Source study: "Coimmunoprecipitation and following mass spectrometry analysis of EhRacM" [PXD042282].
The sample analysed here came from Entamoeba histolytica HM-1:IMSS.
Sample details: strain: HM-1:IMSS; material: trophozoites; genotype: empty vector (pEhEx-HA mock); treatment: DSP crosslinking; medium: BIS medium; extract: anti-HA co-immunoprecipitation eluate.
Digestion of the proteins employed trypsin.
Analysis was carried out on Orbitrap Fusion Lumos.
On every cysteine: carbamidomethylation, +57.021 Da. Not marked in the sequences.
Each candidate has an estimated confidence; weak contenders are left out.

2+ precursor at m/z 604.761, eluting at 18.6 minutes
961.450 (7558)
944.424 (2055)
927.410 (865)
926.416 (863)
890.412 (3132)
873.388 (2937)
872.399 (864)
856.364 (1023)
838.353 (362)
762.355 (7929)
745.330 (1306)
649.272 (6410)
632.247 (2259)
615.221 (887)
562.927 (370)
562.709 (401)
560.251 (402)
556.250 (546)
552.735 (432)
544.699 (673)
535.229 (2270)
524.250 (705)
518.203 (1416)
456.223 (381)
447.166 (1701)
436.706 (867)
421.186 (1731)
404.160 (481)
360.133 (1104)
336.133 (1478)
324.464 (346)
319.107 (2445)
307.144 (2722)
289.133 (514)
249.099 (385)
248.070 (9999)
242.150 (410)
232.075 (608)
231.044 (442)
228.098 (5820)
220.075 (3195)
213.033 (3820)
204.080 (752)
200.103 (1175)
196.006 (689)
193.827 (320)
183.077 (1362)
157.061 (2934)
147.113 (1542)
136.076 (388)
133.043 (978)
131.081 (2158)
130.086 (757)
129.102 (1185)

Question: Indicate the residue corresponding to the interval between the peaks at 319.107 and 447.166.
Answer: The spacing of 128.059 matches glutamine (Q), whose residue mass is 128.059.

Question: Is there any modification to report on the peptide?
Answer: None to report.

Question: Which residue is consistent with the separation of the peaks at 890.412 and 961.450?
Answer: The spacing comes out at 71.038. That corresponds to alanine (A), residue mass 71.037.

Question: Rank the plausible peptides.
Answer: SCAQLNNNCK
Reliability: 99%

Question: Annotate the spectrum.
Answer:
129.10 → y1-H2O
130.09 → y1-NH3
133.04 → C(cam) immonium
147.11 → y1
200.10 → internal AQ
204.08 → internal CA-CO
220.08 → a2
232.08 → internal CA
242.15 → internal QL
248.07 → b2
289.13 → y2-H2O
307.14 → y2
319.11 → b3
360.13 → internal CAQ
404.16 → y3-NH3
421.19 → y3
447.17 → b4
456.22 → internal LNNN
518.20 → y4-NH3
535.23 → y4
552.74 → y9-NH3²⁺
560.25 → b5
632.25 → y5-NH3
649.27 → y5
745.33 → y6-NH3
762.36 → y6
873.39 → y7-NH3
890.41 → y7
944.42 → y8-NH3
961.45 → y8

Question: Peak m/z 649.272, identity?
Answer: m/z 649.272: y5, the last 5 residues (NNNCK), charge 1+.

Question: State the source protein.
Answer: Gal/GalNAc lectin subunit Igl2 (EHI_065330, C4M6L0), residues 614 to 623 (shared; other genes: 1).

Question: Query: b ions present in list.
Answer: b2, b3, b4 and b5.

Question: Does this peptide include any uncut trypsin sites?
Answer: Missed sites: 0.